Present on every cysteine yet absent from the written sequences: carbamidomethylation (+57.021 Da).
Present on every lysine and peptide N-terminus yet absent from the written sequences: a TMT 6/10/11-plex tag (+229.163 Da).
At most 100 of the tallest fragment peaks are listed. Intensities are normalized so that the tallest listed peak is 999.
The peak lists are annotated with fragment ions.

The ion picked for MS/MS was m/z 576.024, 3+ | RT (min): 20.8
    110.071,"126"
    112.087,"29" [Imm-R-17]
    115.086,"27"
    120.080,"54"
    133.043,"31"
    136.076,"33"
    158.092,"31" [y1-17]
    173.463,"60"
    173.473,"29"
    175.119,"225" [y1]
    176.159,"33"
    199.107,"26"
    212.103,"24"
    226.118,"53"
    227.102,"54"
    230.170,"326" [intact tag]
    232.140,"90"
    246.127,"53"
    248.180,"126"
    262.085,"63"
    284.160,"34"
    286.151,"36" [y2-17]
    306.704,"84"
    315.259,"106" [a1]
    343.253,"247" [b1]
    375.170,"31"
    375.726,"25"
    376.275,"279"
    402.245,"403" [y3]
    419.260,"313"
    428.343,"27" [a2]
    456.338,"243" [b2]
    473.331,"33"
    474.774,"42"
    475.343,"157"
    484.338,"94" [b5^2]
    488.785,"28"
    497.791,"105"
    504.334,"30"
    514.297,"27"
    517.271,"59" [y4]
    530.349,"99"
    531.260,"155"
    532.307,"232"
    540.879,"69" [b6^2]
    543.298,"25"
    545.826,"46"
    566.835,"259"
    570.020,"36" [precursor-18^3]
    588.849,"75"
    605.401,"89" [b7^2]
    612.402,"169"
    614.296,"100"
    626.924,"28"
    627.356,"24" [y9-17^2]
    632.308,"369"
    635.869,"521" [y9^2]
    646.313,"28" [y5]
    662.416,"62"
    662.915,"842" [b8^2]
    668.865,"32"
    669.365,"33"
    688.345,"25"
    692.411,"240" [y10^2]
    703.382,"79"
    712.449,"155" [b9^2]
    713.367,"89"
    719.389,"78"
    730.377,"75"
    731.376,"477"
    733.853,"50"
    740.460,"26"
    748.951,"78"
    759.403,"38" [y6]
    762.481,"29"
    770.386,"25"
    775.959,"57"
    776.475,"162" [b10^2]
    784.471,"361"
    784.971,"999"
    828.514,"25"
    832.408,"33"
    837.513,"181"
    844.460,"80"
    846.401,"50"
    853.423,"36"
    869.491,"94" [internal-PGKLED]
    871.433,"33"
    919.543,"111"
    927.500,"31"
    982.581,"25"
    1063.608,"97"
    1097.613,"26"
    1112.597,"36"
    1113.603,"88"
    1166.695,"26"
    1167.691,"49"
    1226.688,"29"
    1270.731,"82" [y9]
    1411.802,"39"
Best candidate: IIPGKLEDVQR (0.99)
Modified residues: only the fixed ones
Chemical formula: C72[13C]8H138N18[15N]2O21
Explained intensity: 37%
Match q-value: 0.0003
Organism: Chaetomium thermophilum
Measured neutral mass: 1725.050 Da

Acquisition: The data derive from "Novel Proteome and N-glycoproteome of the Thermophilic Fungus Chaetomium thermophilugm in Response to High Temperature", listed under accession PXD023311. The sample analysed here came from Thermochaetoides thermophila. Conditions of this sample: strain: CGMCC 3.17990; material: mycelium; medium: CCM medium; time: 3 days growth; temperature: 30, 50 and 55 °C mixed in one TMT set; fraction: 13. Protein digestion was performed with trypsin. For these measurements the instrument was Q Exactive Plus and fragmentation was done by HCD.